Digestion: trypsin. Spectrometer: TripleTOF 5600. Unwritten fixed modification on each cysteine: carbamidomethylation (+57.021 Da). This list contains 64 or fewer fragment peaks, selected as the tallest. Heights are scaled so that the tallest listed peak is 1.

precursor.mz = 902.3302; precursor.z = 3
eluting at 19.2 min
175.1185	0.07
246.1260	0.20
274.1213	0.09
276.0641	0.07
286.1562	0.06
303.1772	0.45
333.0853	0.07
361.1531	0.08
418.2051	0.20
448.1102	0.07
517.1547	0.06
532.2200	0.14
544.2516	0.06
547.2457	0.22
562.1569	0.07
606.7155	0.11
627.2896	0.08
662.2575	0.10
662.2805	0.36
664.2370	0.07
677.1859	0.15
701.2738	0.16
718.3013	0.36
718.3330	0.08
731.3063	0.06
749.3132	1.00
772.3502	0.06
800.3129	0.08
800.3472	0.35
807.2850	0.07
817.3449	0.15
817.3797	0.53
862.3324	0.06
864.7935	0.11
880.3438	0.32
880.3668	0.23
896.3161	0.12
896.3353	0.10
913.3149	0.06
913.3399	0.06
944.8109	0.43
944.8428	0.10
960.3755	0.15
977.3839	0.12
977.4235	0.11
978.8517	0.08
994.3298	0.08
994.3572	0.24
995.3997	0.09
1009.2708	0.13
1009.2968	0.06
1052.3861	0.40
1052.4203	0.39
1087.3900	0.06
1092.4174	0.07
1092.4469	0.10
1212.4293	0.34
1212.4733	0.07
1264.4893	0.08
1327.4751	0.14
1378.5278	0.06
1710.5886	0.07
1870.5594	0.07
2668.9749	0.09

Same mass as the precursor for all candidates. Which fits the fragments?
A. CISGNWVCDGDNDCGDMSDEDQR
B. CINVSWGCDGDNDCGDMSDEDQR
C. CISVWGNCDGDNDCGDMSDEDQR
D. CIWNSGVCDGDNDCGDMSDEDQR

(A)
The matched b and y ions number 27 for A, 22 for B, 23 for C and 24 for D.

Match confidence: confident
Explained peaks:
175.1185 → y1
303.1772 → y2
418.2051 → y3
547.2457 → y4
662.2805 → y5
749.3132 → y6
880.3438 → y7
1052.3861 → y9
1212.4293 → y10
606.7155 → y10^2
1327.4751 → y11
664.2370 → y11^2
807.2850 → y14^2
864.7935 → y15^2
944.8109 → y16^2
994.3298 → y17^2
1087.3900 → y18^2
274.1213 → b2
361.1531 → b3
532.2200 → b5
718.3013 → b6
817.3797 → b7
977.3839 → b8
1092.4174 → b9
1264.4893 → b11
1378.5278 → b12
1710.5886 → b15
286.1562 → y2-17
731.3063 → y6-18
862.3324 → y7-18
1870.5594 → y16-18
701.2738 → b6-17
800.3472 → b7-17
960.3755 → b8-17
246.1260 → a2
896.3161 → prec-18^3
276.0641 → int CD
333.0853 → int CDG